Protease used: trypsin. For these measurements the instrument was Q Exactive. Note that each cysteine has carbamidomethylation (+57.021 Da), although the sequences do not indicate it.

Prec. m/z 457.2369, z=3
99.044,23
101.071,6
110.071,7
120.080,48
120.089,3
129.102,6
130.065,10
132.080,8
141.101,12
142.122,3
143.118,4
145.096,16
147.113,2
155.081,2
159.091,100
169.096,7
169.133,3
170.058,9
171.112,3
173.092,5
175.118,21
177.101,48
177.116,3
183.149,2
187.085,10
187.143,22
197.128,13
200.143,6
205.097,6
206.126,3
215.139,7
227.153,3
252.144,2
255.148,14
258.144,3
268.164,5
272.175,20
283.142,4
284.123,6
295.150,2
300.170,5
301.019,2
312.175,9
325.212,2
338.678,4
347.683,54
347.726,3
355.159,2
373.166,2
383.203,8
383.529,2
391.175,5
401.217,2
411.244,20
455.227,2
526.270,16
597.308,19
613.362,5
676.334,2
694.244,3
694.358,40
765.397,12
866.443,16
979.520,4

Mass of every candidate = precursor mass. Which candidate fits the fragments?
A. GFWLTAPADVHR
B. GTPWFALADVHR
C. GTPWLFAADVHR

A. The matched b and y ions number 15 for A, 6 for B and 6 for C.

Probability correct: 0.99
Fragment assignments:
ion	m/z
y1	175.118
y2	312.175
y3	411.244
y3(2+)	206.126
y4	526.270
y5	597.308
y6	694.358
y6(2+)	347.683
y7	765.397
y7(2+)	383.203
y8	866.443
y9	979.520
b2	205.097
b3	391.175
b6	676.334
y2-NH3	295.150
y6-H2O(2+)	338.678
b2-H2O	187.085
b3-H2O	373.166
a2	177.101
internal-AP-CO	141.101
internal-TA-CO	145.096
internal-TA-H2O	155.081
internal-AP	169.096
internal-TA	173.092
internal-LT-CO	187.143
internal-LT-H2O	197.128
internal-LT	215.139
internal-WL-CO	272.175
internal-PAD	284.123
internal-WL	300.170
internal-APAD	355.159
internal-WLT	401.217
immonium H	110.071
immonium F	120.080
immonium W	159.091